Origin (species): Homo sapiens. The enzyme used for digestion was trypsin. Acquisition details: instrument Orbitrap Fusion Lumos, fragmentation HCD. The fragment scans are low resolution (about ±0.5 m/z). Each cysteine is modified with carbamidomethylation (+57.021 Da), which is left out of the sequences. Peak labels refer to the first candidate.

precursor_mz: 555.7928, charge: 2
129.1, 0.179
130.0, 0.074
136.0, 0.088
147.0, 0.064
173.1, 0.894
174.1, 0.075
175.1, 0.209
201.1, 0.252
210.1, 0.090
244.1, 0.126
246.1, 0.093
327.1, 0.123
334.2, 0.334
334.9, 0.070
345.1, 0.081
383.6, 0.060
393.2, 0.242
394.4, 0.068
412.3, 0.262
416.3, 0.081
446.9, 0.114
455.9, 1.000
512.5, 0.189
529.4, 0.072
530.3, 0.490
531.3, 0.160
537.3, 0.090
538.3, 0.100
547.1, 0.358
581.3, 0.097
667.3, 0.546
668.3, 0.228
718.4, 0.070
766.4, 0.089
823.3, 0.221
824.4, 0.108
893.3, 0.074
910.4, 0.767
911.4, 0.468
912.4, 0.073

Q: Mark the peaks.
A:
- 173.1: a2+
- 175.1: y1+
- 201.1: b2+
- 412.3: y6++ or b7++
- 416.3: y3+
- 446.9: y7-H2O++
- 455.9: y7++
- 530.3: y4+
- 531.3: y4+ M+1
- 547.1: prec-H2O++
- 581.3: b5+
- 823.3: b7+
- 824.4: b7+ M+1
- 893.3: y7-NH3+
- 910.4: y7+
- 911.4: y7+ M+1

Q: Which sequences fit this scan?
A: EASHRNQLR
Confidence in the match: 0.99
Could also be: nothing close

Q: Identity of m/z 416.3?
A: What appears at m/z 416.3 is y3+, namely the last 3 residues (QLR), charge 1+.

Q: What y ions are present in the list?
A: y1, y3, y4 and y7.